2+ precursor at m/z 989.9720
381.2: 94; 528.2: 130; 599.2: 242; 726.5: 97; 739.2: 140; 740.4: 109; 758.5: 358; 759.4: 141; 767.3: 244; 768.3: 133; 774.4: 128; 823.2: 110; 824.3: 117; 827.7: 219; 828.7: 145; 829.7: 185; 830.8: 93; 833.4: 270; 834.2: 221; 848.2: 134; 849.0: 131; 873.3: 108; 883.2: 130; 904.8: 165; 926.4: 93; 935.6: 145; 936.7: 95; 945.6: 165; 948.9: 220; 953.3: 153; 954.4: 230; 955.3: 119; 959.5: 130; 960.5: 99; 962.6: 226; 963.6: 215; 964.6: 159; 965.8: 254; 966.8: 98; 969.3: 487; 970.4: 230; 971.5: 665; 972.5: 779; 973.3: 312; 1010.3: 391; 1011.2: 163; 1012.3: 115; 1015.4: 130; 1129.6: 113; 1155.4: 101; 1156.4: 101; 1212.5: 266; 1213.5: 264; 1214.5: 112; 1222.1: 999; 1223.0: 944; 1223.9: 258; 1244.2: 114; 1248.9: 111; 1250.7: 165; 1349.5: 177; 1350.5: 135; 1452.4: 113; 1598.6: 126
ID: LGIC[+57.0215]GEHGGEPSSVAFFSK (very strong, 99%)
Modifications: carbamidomethylation on C4
Molecular formula: C87H131N23O28S
Mass error: +2.0 ppm
Matched intensity: 24%
Annotated peaks:
- 381.2: y3
- 528.2: y4
- 599.2: y5
- 739.2: a7
- 767.3: b7
- 824.3: b8
- 873.3: b17++
- 904.8: y17++
- 969.3: y9
- 970.4: y9 isotope
- 1010.3: b10
- 1011.2: b10 isotope
- 1155.4: y11
- 1212.5: y12
- 1349.5: y13
- 1350.5: y13 isotope
- 1598.6: b16

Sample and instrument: Cleaved with trypsin. The technique used to fragment the peptides was CID. Fragment tolerance: 0.5 m/z.